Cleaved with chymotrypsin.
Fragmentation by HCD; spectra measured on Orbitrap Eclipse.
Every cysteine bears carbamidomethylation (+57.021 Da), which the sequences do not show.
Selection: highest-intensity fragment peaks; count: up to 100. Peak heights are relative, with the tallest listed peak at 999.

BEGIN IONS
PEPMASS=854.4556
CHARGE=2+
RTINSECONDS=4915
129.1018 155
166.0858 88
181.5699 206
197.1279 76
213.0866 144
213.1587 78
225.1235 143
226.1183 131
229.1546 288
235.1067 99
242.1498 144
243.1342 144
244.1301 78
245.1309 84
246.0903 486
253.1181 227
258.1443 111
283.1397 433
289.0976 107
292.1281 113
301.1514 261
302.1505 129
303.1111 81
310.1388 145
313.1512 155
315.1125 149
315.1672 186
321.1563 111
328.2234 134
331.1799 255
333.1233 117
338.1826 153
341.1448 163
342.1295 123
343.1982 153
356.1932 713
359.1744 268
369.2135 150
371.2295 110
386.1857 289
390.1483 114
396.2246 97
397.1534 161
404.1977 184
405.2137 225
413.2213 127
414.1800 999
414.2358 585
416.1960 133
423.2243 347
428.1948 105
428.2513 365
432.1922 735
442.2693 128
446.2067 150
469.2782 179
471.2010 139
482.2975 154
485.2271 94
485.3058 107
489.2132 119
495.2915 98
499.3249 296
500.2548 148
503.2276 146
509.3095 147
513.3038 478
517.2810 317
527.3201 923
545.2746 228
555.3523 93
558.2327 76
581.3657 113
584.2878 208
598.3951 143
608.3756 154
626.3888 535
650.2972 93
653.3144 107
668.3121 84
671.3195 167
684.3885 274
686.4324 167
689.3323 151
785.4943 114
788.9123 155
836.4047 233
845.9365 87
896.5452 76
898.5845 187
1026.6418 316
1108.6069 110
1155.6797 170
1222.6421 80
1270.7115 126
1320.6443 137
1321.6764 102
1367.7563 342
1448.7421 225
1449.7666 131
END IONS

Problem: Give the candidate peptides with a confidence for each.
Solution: [Gln->pyro-Glu]-QAASPDEGALVRAAKQL
Match confidence: very strong

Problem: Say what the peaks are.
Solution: a3 (226.12), y2-H2O (242.15), y2-NH3 (243.13), a4 (313.15), b4 (341.14), y3-NH3 (371.23), y4-NH3 (442.27), y9^2 (485.31), y5-NH3 (513.30), y13^2 (684.39), y6 (686.43), y7 (785.49), b16^2 (788.91), precursor-NH3^2 (845.94), y8 (898.58), y10 (1026.64), y11 (1155.68), y12 (1270.71), b14 (1320.64), y13 (1367.76), b15 (1448.74)

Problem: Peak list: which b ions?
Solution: b4, b14, b15 and b16.